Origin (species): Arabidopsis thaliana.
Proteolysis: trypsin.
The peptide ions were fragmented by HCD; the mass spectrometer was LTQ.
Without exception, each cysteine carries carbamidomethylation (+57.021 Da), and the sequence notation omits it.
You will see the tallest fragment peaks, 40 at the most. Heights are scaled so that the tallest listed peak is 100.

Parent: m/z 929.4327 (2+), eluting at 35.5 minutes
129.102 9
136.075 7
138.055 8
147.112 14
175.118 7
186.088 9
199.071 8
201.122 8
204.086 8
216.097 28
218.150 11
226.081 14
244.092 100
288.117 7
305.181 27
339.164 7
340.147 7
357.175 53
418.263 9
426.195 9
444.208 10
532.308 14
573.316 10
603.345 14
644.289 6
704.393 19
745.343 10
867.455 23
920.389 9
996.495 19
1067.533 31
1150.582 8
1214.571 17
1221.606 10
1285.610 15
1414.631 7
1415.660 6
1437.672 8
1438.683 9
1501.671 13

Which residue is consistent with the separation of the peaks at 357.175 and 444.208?
Peak-to-peak difference 87.033; matches serine (S), residue mass 87.032.

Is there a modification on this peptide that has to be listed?
Yes. To be listed: oxidation on M7.

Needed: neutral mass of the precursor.
Take the m/z, subtract 1.00728, multiply what remains by 2, and you get 1856.851 Da.

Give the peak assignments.
y1 +K: 147.112
y2 +A: 218.150
y3 +S: 305.181
y4 +L: 418.263
y5 +N: 532.308
y6 +A: 603.345
y7 +T: 704.393
y8 +Y: 867.455
y9 +E: 996.495
y10 +A: 1067.533
y11 +M[+15.9949]: 1214.571
y12 +A: 1285.610
y14 +SE: 1501.671
b2 +NE: 244.092
b3 +L: 357.175
b4 +S: 444.208
b6 +EA: 644.289
y1-H2O: 129.102
y2-NH3: 201.122
y12-CH4SO: 1221.606
y14-CH4SO: 1437.672
b2-H2O: 226.081
b3-H2O: 339.164
b3-NH3: 340.147
b4-H2O: 426.195
a2: 216.097
internal AN: 186.088
internal SEA: 288.117
imm Y: 136.075
y14-CH4SO+i: 1438.683

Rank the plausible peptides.
- NELSEAM[+15.9949]AEYTANLSAK (confidence 0.99)

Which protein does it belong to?
Probable 6-phosphogluconolactonase 5 (PGL5, Q8LEV7), residues 13 to 29 (other genes whose proteins hold it: 2).

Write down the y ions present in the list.
y1, y2, y3, y4, y5, y6, y7, y8, y9, y10, y11, y12 and y14.

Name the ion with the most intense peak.
m/z 244.092, ion b2, the first 2 residues (NE), charge 1+.